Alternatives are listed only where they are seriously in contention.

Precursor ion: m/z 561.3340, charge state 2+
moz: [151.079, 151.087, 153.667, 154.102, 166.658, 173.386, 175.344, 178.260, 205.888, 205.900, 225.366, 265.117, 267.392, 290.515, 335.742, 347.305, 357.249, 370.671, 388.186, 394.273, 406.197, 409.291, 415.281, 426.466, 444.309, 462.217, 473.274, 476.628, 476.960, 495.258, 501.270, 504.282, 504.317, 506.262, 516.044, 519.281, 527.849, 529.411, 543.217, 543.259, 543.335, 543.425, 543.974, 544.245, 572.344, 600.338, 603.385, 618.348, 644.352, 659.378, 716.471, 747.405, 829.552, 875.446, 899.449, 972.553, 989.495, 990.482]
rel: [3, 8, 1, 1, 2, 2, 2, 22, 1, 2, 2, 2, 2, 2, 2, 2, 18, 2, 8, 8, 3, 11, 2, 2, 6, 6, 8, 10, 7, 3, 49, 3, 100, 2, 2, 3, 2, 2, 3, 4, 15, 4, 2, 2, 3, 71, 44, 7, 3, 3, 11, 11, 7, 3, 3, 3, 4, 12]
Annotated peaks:
357.249 → y3+
504.317 → y4+
603.385 → y5+
716.471 → y6+
829.552 → y7+
415.281 → y7++
406.197 → b3+
519.281 → b4+
618.348 → b5+
388.186 → b3-H2O+
501.270 → b4-H2O+
600.338 → b5-H2O+
747.405 → b6-H2O+
972.553 → b8-H2O+
265.117 → a2+
Proposed sequence: EYLIVFPKL
Match confidence: confident, 99%
Modifications: none; Formula: C57H88N10O13; Theoretical neutral mass: 1120.6532 Da; Matched intensity: 64%; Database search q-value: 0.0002; Protein match: E3 ubiquitin-protein ligase MARCHF5 (MARCHF5, Q9NX47); Residues: 71-79; Protein's organism: Homo sapiens
Probably co-isolated: LVGLFEDTNL, charge 2, m/z 560.80; its peaks: y4+ 462.217, b6+ 659.378, b8+ 875.446, b9+ 989.495

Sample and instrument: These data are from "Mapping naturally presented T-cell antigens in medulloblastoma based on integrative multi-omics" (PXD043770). Organism of origin: Homo sapiens. Conditions of this sample: material: brain tumor tissue; clinical group: medulloblastoma; extract: HLA class I immunoprecipitation (W6/32). Was there a digestion step? No, the peptides were measured without protease treatment. Fragment spectra were generated by CID and measured on Orbitrap Fusion Lumos.